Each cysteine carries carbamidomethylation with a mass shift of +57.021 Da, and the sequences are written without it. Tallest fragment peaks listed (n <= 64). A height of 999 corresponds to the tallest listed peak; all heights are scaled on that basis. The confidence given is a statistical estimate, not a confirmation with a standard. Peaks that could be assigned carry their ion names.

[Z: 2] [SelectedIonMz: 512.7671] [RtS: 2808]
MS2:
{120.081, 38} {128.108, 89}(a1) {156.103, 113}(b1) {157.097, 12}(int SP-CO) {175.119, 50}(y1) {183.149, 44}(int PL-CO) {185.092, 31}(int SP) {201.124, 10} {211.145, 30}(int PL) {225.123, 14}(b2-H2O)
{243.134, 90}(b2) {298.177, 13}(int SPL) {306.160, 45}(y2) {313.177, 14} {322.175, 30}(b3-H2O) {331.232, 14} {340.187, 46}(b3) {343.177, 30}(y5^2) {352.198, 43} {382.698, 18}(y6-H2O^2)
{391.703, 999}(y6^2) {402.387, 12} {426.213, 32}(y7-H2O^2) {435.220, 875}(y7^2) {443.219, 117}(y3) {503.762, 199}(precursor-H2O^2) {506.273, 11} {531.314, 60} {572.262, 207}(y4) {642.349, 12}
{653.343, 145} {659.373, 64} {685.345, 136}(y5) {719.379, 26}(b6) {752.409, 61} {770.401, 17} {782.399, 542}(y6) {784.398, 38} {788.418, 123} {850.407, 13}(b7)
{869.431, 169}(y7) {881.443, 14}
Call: (+42.01)-LSPLEHMR
P(correct): 0.99
Competing matches: none in contention
PTMs: acetylation on the N-terminus
Formula: C44H73N13O13S
Calculated mass: 1023.5172 Da
Share of listed intensity explained: 85%
Backbone bonds with an ion: 7 of 7
Protein's organism: Homo sapiens
Precursor neutral mass: 1023.520 Da

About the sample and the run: The sample was prepared from Homo sapiens. The proteins had been digested by trypsin. Fragmentation mode: HCD.